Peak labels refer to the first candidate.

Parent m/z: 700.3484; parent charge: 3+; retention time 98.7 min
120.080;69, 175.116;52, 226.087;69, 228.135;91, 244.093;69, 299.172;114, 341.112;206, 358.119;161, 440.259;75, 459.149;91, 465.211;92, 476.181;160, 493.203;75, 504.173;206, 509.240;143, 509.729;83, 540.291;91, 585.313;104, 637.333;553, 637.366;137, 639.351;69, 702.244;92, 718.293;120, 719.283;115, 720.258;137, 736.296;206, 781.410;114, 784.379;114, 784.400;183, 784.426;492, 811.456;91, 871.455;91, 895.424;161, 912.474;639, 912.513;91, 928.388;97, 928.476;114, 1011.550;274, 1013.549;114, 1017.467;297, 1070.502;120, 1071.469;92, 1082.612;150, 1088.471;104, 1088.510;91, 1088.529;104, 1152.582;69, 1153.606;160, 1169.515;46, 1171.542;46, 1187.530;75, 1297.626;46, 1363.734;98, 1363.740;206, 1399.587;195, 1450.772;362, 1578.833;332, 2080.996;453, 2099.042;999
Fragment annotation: y1 +R 175.116, y4 +EVH 540.291, y5 +P 637.333, y6 +F 784.400, y7 +Q 912.474, y8 +V 1011.550, y10 +AA 1153.606, y12 +PL 1363.740, y13 +S 1450.772, y14 +Q 1578.833, y15 2+ +Y 871.455, y16 2+ +N 928.476, b2 +QD 244.093, b6 736.296, b9 +PLA 1017.467, b10 +A 1088.510, y14-NH3 2+ 781.410, b3-NH3 341.112, b4-NH3 504.173, b6-H2O 718.293, b10-H2O 1070.502, b10-NH3 1071.469, b12-H2O 1297.626, prec 2099.042, int(VQ) 228.135, int(AVQ) 299.172, int(NYQS) 493.203, imm. F 120.080
Interpretation: QDNYQSPLAAVQFPEVHR (confident, 99%)
Formula: C93H139N27O29; Theoretical neutral mass: 2098.0232 Da; Explained intensity: 60%; Cleavages seen: 13 of 17; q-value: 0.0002; Species: Fasciola hepatica; Observed mass: 2098.023 Da; Order not shown by the fragments: Q1-D2, P7-L8, E15-H17

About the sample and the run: The sample comes from Fasciola hepatica. Conditions of this sample: material: extracellular vesicles from excretory-secretory products; time: adult stage, 5 h culture; extract: gravity flow dialysis isolation. Cleaved with trypsin.